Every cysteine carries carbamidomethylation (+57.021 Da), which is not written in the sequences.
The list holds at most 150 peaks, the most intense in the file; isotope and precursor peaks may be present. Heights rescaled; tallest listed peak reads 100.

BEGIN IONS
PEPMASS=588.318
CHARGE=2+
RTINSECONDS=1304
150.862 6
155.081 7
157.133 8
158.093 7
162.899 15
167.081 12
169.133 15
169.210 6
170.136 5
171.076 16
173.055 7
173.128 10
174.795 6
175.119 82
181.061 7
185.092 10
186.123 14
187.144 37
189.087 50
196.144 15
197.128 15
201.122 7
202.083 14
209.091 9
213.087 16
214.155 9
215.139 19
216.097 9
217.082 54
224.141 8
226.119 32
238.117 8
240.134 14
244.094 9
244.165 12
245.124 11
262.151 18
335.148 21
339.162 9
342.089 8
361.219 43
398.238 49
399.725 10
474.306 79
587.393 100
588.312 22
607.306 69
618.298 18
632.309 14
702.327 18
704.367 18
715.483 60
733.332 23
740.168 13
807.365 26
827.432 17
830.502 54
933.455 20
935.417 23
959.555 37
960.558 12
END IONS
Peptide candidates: {"SEEDKLIVSR": "high"}
Modified residues: none
Share of listed intensity explained: 40%
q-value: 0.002
Precursor neutral mass: 1174.621 Da
Cleavage: one end was not made by the enzyme
Assigned peaks:
mz,ion
175.119,y1
262.151,y2
361.219,y3
474.306,y4
715.483,y6
830.502,y7
959.555,y8
217.082,b2
702.327,b6
158.093,y1-NH3
245.124,y2-NH3
189.087,a2
588.312,precursor^2
960.558,y8 iso1

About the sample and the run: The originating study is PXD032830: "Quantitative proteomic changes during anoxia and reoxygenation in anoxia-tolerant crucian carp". Sample details: organism: Carassius carassius. Peptides were produced with trypsin as the protease. The spectra were recorded on Q Exactive.